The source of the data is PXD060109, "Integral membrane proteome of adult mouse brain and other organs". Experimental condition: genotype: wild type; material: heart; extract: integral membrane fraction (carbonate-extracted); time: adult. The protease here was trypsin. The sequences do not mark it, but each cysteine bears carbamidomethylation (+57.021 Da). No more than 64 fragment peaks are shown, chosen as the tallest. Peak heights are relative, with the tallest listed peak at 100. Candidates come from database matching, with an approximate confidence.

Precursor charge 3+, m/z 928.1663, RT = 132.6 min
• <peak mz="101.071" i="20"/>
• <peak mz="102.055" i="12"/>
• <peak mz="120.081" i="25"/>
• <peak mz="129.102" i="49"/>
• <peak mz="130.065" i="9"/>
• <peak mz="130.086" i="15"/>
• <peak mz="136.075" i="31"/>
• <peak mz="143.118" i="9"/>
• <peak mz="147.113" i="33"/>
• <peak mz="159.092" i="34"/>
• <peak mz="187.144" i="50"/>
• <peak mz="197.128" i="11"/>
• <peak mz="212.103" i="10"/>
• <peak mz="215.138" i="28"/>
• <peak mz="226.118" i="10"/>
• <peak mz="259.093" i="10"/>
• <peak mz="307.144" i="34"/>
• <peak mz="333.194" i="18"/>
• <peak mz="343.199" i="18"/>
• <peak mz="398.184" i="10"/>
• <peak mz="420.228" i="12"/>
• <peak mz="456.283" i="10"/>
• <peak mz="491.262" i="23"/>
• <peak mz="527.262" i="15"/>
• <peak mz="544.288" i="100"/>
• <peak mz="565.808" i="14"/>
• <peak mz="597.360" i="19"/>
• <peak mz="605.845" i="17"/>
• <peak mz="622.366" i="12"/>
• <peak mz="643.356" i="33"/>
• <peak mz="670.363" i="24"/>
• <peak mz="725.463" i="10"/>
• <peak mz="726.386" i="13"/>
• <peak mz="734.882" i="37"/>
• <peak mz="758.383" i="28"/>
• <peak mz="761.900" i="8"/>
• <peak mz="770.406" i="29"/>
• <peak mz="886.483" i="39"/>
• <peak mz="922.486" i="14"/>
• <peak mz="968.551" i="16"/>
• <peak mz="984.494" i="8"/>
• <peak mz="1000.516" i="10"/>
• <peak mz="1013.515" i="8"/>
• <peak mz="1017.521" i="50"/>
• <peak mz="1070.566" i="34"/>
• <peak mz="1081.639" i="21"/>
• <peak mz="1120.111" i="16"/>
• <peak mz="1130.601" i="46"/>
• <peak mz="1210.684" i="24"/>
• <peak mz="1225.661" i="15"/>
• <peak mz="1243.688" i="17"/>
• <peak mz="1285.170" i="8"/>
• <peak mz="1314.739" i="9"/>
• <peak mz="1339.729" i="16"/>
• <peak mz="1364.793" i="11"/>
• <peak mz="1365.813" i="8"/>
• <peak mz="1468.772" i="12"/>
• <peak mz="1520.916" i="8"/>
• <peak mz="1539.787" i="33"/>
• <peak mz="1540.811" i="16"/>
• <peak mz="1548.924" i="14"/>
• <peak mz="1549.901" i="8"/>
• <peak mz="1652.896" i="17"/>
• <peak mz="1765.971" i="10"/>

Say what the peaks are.
147.113,y1
333.194,y2
544.288,y4
643.356,y5
758.383,y6
886.483,y7
1017.521,y8
1130.601,y9
565.808,y9(2+)
1243.688,y10
1314.739,y11
215.138,b2
343.199,b3
456.283,b4
725.463,b6
968.551,b8
1081.639,b9
1210.684,b10
605.845,b10(2+)
1339.729,b11
670.363,b11(2+)
1468.772,b12
734.882,b12(2+)
1539.787,b13
770.406,b13(2+)
1652.896,b14
1765.971,b15
1070.566,b18(2+)
1120.111,b19(2+)
1225.661,b21(2+)
129.102,y1-H2O
130.086,y1-NH3
527.262,y4-NH3
197.128,b2-H2O
726.386,b12-NH3(2+)
761.900,b13-NH3(2+)
187.144,a2
922.486,prec-NH3(3+)
212.103,PN internal
259.093,EE internal
398.184,PNW internal
101.071,immonium Q
102.055,immonium E
159.092,immonium W

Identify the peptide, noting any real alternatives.
1. TLQILRENLEEEAIIMKDVPNWK	99%